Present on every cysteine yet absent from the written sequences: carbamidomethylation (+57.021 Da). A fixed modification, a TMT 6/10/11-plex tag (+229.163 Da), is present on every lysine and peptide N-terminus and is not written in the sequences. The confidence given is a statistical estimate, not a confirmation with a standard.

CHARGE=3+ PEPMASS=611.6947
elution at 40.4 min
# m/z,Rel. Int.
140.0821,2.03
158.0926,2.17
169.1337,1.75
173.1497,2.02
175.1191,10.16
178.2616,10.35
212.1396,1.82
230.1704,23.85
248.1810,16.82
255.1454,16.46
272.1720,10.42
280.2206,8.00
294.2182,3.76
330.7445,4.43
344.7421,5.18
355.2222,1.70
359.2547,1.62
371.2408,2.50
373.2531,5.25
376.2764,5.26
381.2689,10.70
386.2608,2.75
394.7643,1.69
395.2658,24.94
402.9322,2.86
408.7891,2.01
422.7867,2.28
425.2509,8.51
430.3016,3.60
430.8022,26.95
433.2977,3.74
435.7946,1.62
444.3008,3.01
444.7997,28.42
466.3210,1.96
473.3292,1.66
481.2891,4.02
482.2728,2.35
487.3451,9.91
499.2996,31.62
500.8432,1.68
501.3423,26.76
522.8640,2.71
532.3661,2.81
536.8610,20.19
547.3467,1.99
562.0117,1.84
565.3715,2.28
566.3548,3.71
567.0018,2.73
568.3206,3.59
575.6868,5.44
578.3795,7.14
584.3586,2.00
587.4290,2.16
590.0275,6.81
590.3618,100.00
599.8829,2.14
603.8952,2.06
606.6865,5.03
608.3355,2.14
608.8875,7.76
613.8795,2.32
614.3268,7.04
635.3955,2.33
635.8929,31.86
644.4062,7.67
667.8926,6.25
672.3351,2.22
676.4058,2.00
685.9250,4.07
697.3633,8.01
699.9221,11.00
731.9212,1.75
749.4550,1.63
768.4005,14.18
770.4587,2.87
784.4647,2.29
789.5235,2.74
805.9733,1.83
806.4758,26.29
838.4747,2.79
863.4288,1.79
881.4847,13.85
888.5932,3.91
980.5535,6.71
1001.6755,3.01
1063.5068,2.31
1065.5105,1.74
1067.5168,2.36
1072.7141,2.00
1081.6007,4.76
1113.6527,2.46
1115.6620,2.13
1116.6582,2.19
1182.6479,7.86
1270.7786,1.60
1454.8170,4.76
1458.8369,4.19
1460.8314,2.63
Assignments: 590.3618 parent-64(3+); 499.2996 y4; 444.7997 b4(2+); 501.3423 b5(2+); 395.2658 b3(2+); 230.1704 whole tag; 536.8610 b6(2+); 255.1454 y2-17; 768.4005 y7-64; 881.4847 y8-64; 272.1720 y2; 175.1191 y1; 697.3633 y6-64; 1182.6479 y11-64; 614.3268 y5; 980.5535 y9-64; 667.8926 b8(2+); 344.7421 b2(2+); 1081.6007 y10-64; 481.2891 y4-18; 888.5932 b4; 294.2182 b1(2+); 1001.6755 b5; 386.2608 b3-18(2+); 789.5235 b3; 371.2408 y3; 482.2728 y4-17; 158.0926 y1-17; 587.4290 b1; 1072.7141 b6; 731.9212 b9(2+); 435.7946 b4-18(2+); 1270.7786 b8-64
Proposed sequence: KTTVLAM[Oxidation]DQVPR (confidence 99%)
Modified residues: oxidation on M7; Elemental formula: C74[13C]8H143N19[15N]2O23S; Share of listed intensity explained: 55%; Cleavages seen: 11 of 11; Precursor neutral mass: 1832.062 Da

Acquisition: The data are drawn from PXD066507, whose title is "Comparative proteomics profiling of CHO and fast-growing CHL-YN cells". Sample source (organism): Cricetulus griseus. Sample conditions: tmt channels: CHO-K1-IgG cells, CHL-YN-IgG cells, lung tissue (triplicates); fraction: 24. Enzymatic digestion was performed using trypsin. Run on Orbitrap Fusion Lumos, fragmented with HCD.